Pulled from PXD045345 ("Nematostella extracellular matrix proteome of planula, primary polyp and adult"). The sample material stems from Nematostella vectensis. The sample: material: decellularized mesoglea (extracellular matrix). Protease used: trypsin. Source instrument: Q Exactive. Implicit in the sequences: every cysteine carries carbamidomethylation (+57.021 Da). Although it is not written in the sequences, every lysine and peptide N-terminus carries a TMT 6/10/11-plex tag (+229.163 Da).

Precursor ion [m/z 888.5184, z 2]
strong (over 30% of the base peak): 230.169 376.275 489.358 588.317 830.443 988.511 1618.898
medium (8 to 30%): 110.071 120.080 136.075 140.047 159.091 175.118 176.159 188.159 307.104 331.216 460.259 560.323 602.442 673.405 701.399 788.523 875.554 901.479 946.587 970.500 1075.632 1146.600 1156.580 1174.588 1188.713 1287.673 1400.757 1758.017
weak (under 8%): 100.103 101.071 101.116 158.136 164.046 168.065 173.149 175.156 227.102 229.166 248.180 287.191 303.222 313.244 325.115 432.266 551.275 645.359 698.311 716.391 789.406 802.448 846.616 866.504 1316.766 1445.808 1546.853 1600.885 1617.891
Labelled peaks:
101.071  imm. Q
159.091  imm. W
230.169  tag ion
303.222  a1
331.216  b1
376.275  y1
432.266  a2
460.259  b2
489.358  y2
560.323  a3
588.317  b3
602.442  y3
673.405  a4
701.399  b4
788.523  y4
802.448  a5
830.443  b5
875.554  y5
901.479  b6
946.587  y6
970.500  b7-H2O
988.511  b7
1075.632  y7
1146.600  a8
1156.580  b8-H2O
1174.588  b8
1188.713  y8
1287.673  b9
1316.766  y9
1400.757  b10
1445.808  y10
Candidate sequences:
- TEQIEASWLLK (prob. 99%)
PTMs: only the fixed ones | Molecular formula: C76[13C]8H136N16[15N]2O23 | Calculated mass: 1775.0235 Da | Share of listed intensity explained: 69% | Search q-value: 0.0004 | Precursor neutral mass: 1775.022 Da | Residues whose order the peaks leave open: none